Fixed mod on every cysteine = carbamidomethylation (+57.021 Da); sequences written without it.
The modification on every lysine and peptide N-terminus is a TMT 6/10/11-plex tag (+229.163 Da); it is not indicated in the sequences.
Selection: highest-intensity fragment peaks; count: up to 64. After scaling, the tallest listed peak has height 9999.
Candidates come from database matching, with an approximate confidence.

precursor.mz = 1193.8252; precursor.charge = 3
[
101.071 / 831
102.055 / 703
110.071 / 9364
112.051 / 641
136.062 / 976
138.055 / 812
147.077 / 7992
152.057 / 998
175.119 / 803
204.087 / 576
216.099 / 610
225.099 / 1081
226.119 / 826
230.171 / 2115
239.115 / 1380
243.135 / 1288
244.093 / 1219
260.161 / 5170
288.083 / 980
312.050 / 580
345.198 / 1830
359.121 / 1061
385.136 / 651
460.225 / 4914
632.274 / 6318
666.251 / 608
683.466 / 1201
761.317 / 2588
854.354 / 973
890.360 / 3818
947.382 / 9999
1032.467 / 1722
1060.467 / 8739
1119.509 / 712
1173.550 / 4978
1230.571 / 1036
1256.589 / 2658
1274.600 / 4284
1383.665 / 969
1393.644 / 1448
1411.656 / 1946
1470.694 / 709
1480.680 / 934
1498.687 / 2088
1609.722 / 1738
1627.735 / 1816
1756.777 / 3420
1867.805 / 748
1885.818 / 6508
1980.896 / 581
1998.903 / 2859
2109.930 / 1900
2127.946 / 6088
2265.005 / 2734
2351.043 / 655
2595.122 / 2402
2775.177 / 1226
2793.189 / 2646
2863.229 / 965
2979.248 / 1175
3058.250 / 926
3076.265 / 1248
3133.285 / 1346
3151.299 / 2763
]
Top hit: DDGDEEGLLTHSEEELEHSQDT(+79.97)DADDGALQ [leaning] or DDGDEEGLLTHSEEELEHS(+79.97)QDTDADDGALQ [doubtful]
Protein match: RNA-binding protein Raly (RALY, Q9UKM9); Residues: 277-306; Observed mass: 3578.454 Da
Peaks accounted for (best match): 101.071 -> Imm-Q, 102.055 -> Imm-E, 110.071 -> Imm-H, 147.077 -> y1, 216.099 -> internal-SQ, 225.099 -> internal-HS, 230.171 -> cleaved tag, 239.115 -> internal-TH, 243.135 -> y2-17, 244.093 -> internal-QD, 260.161 -> y2, 288.083 -> internal-DGD, 345.198 -> b1, 359.121 -> internal-ADDG, 460.225 -> b2, 632.274 -> b4, 761.317 -> b5, 890.360 -> b6, 947.382 -> b7, 1032.467 -> a8, 1060.467 -> b8, 1173.550 -> b9, 1256.589 -> b10-18, 1274.600 -> b10, 1383.665 -> a11, 1393.644 -> b11-18, 1411.656 -> b11, 1470.694 -> a12, 1480.680 -> b12-18, 1498.687 -> b12, 1609.722 -> b13-18, 1627.735 -> b13, 1756.777 -> b14, 1867.805 -> b15-18, 1885.818 -> b15, 1980.896 -> b16-18, 1998.903 -> b16, 2109.930 -> b17-18, 2127.946 -> b17, 2265.005 -> b18, 2595.122 -> b21, 2793.189 -> b23-98, 2979.248 -> b25-98, 3151.299 -> b27-98

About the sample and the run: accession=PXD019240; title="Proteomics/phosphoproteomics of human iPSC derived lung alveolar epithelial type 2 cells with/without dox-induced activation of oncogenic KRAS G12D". Biological source: Homo sapiens. The sample: strain: iPSC line with NKX2-1 GFP and SFTPC tdTomato reporters; material: iPSC-derived alveolar epithelial type 2 cells; genotype: doxycycline-inducible KRAS G12D in AAVS1; extract: phosphopeptide enrichment; tmt mix: doxycycline vs vehicle. Enzyme used for proteolysis: trypsin. Instrument of acquisition: Q Exactive HF-X. Fragment peaks have been charge-reduced to 1+ wherever their charge could be determined.